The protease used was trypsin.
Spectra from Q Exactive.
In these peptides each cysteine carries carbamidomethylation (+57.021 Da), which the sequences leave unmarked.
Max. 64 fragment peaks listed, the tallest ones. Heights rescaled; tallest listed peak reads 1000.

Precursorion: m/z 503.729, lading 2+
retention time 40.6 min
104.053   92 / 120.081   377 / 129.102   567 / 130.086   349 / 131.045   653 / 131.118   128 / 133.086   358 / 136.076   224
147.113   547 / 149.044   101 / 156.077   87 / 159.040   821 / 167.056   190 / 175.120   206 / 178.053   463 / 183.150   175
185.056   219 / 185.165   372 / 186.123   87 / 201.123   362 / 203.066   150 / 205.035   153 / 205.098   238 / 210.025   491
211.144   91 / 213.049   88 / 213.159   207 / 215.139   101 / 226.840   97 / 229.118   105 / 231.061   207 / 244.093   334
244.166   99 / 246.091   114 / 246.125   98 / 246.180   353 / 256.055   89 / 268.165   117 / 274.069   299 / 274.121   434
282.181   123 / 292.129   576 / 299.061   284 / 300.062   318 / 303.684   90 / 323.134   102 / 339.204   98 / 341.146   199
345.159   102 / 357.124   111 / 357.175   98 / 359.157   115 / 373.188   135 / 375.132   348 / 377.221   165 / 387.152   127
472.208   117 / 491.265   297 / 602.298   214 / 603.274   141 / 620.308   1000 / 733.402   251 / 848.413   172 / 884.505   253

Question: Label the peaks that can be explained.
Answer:
  147.113 y1
  246.180 y2
  377.221 y3
  491.265 y4
  620.308 y5
  848.413 y7
  159.040 b1
  274.069 b2
  387.152 b3
  129.102 y1-H2O
  130.086 y1-NH3
  602.298 y5-H2O
  603.274 y5-NH3
  256.055 b2-H2O
  131.045 a1
  359.157 a3
  345.159 NMV internal
  357.124 ENM-H2O internal
  357.175 IEN internal
  375.132 ENM internal
  104.053 Imm-M

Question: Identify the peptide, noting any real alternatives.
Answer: [Carbamyl]-DDIENMVK
Confidence: highly likely, 90%

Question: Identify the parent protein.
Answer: Stress-70 protein, mitochondrial (Hspa9, P38647), residues 556 to 563.

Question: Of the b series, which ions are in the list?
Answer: b1, b2 and b3.

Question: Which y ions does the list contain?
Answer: y1, y2, y3, y4, y5 and y7.